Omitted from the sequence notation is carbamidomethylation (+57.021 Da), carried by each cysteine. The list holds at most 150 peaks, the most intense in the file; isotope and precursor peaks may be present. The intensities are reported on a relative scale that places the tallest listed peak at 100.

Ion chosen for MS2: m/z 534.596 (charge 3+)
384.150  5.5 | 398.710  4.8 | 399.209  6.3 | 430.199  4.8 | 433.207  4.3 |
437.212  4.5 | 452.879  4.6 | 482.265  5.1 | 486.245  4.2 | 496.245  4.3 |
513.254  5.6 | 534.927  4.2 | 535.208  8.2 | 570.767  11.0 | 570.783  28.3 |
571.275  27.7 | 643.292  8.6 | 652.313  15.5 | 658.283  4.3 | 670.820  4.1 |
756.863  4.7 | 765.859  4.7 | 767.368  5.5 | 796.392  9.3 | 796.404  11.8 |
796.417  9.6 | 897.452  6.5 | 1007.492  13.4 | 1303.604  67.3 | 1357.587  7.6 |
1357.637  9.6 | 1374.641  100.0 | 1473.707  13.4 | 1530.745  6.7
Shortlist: {"AGVAYDQTPTHNATR": 0.99}
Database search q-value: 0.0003
Observed mass: 1600.766 Da
Matched peaks: y7²⁺ (398.710), int TPTH (437.212), y9²⁺ (513.254), y10²⁺ (570.767), b11²⁺ (571.275), y11-H2O²⁺ (643.292), y11²⁺ (652.313), y14-H2O²⁺ (756.863), y14²⁺ (765.859), y7 (796.404), y8 (897.452), y9-H2O (1007.492), y11 (1303.604), y12-NH3 (1357.637), y12 (1374.641), y13 (1473.707), y14 (1530.745)

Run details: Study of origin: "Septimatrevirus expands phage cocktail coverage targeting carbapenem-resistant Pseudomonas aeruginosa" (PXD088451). Digested with trypsin. Acquisition instrument: timsTOF HT.